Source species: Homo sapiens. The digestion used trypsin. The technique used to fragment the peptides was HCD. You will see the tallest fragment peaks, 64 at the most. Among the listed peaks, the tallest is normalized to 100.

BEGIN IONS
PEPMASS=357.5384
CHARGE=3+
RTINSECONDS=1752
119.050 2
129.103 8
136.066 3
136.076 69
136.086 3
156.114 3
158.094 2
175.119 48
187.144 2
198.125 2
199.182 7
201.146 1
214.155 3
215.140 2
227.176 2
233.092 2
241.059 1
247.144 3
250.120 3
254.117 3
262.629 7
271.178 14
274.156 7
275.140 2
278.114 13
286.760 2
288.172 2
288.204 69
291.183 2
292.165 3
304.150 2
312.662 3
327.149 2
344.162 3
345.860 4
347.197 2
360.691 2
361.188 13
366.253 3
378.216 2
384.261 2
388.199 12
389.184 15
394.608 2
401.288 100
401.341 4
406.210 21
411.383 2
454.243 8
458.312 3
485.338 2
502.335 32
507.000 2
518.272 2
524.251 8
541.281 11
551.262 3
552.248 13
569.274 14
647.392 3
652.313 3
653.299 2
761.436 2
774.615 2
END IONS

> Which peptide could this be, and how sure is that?
* KYNYTLLR | confident, 99%

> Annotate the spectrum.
{"immonium Y": 136.08, "y1-NH3": 158.09, "y1": 175.12, "int. TL-CO": 187.14, "int. LL-CO": 199.18, "y3^2+": 201.15, "int. TL": 215.14, "int. LL": 227.18, "int. YN-CO": 250.12, "y2-NH3": 271.18, "b2-H2O": 274.16, "b2-NH3": 275.14, "int. YN": 278.11, "y2": 288.20, "b2": 292.17, "b5-NH3^2+": 327.15, "a3": 378.22, "y3-NH3": 384.26, "b3-H2O": 388.20, "b3-NH3": 389.18, "y3": 401.29, "b3": 406.21, "y4": 502.34, "a4": 541.28, "b4-H2O": 551.26, "b4-NH3": 552.25, "b4": 569.27, "y5-H2O": 647.39, "b5-H2O": 652.31, "b5-NH3": 653.30, "y6-H2O": 761.44}

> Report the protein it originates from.
UBX domain-containing protein 6 (UBXN6, Q9BZV1), residues 333 to 340.

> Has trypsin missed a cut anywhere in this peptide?
The missed-cleavage count is 1, with no cut after K1.

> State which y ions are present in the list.
y1, y2, y3 and y4.

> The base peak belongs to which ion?
mz=401.288; ion=y3; description=the last 3 residues (LLR), charge 1+